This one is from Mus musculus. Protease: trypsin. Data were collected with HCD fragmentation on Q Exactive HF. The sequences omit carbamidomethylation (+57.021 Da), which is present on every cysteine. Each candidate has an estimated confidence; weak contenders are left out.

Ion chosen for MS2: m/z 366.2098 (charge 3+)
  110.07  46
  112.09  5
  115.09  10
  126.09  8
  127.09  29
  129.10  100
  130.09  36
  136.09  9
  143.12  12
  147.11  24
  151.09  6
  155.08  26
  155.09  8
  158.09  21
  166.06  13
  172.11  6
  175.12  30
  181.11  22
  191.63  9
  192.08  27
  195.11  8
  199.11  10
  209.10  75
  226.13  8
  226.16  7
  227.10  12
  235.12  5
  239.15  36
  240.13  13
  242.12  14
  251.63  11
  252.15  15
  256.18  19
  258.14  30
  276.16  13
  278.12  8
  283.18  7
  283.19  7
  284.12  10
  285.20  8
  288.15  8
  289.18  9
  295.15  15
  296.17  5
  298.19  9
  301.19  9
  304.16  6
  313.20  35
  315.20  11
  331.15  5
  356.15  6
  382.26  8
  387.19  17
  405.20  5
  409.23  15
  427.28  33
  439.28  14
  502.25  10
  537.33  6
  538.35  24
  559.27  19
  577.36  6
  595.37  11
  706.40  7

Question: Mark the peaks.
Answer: 112.09 -> imm(R-NH3) | 129.10 -> y1-H2O | 130.09 -> y1-NH3 | 147.11 -> y1 | 239.15 -> b2-NH3 | 251.63 -> y4++ | 256.18 -> b2 | 258.14 -> y2-H2O | 276.16 -> y2 | 283.18 -> GPK internal | 284.12 -> GPE internal | 285.20 -> a3 | 289.18 -> b6-H2O++ | 296.17 -> b3-NH3 | 298.19 -> b6++ | 313.20 -> b3 | 356.15 -> PEE internal | 387.19 -> y3-H2O | 405.20 -> y3 | 439.28 -> RGPK internal | 502.25 -> y4 | 538.35 -> b5 | 559.27 -> y5 | 577.36 -> b6-H2O | 595.37 -> b6

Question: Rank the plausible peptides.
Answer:
1) VRGPKGPEEK [0.99]

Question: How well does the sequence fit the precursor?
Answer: Error +3.6 ppm vs. calculated m/z 366.2085.

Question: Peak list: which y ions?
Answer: y1, y2, y3, y4 and y5.

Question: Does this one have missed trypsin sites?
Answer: After R2 and K5; 2 in total.

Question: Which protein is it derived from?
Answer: Heterogeneous nuclear ribonucleoprotein U (Hnrnpu, Q8VEK3), residues 461 to 470.